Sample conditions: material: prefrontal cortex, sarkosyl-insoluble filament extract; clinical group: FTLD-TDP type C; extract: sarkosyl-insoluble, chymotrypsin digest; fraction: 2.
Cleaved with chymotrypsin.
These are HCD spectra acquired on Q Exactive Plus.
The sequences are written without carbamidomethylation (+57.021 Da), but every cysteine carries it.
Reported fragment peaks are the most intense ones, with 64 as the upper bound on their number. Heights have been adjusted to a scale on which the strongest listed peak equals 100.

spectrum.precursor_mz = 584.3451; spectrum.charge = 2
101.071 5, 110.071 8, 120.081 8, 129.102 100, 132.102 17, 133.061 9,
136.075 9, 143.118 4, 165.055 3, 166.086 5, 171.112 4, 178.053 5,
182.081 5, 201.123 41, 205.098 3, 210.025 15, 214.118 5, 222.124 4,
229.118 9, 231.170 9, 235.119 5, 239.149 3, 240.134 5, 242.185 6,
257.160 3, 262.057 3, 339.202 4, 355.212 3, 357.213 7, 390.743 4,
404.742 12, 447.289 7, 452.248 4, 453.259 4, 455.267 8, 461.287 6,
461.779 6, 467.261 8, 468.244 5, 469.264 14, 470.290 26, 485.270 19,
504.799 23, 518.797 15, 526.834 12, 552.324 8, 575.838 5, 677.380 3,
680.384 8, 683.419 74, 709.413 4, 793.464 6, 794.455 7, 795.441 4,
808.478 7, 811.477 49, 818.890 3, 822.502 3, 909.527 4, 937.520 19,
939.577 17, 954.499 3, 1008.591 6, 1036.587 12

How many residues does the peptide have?
The peptide has 11 residues.

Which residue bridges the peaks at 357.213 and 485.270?
The gap equals 128.057 and corresponds to glutamine (Q), which has a residue mass of 128.059.

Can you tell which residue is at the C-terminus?
That is leucine or isoleucine (L/I).

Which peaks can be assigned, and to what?
101.071 (Imm-Q) | 132.102 (y1) | 143.118 (int. AV-CO) | 171.112 (int. AV) | 201.123 (a2) | 229.118 (b2) | 231.170 (y2) | 242.185 (int. LK) | 257.160 (int. KQ) | 339.202 (b3-H2O) | 357.213 (b3) | 453.259 (int. PRGAA) | 461.779 (y9-NH3^2) | 467.261 (b4-H2O) | 468.244 (b4-NH3) | 469.264 (b9^2) | 470.290 (y9^2) | 485.270 (b4) | 518.797 (b10^2) | 526.834 (y10^2) | 552.324 (int. PRGAAV) | 683.419 (y7) | 794.455 (y8-NH3) | 795.441 (b7) | 811.477 (y8) | 909.527 (a9) | 937.520 (b9) | 939.577 (y9) | 1008.591 (a10) | 1036.587 (b10)

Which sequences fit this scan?
DLKQPRGAAVL - 99%

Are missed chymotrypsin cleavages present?
1 in total, after L2.

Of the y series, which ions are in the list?
y1, y2, y7, y8, y9 and y10.

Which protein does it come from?
Alpha-methylacyl-CoA racemase (AMACR, Q9UHK6), residues 56 to 66.